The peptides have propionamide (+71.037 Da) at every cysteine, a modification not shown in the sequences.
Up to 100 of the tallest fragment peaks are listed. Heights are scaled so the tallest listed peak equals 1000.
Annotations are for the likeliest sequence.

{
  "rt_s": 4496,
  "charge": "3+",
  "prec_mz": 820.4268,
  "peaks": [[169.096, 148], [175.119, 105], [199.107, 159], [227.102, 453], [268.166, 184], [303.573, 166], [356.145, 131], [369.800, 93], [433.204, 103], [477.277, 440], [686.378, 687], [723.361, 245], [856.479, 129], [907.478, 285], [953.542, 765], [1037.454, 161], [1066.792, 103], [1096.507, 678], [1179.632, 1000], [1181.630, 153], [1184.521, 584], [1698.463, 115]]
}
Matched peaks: 175.119 [y1 +R], 686.378 [y6], 856.479 [y8 +AV], 953.542 [y9 +P], 477.277 [y9++], 1179.632 [y11 +PE], 1096.507 [b10], 227.102 [b2-H2O], 356.145 [b3-H2O], 169.096 [internal-AP], 268.166 [internal-PVA]
Match: (+42.01)-TTEPKDPVADLAPEPAVPSLVDR (90%)
Modified residues: acetylation on the N-terminus
Calculated monoisotopic mass: 2458.2591 Da
Bond coverage: 6 of 22
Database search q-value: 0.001
From protein: Protein Abitram (ABITRAM, Q29S16)

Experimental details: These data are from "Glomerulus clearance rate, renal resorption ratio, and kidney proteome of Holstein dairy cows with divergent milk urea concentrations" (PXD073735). The specimen is from Bos taurus. Recorded for this sample: strain: German Holstein; material: kidney cortex and medulla; medium: total mixed ration, 15% crude protein. Peptides were generated by digestion with trypsin. For these measurements the instrument was Q Exactive HF.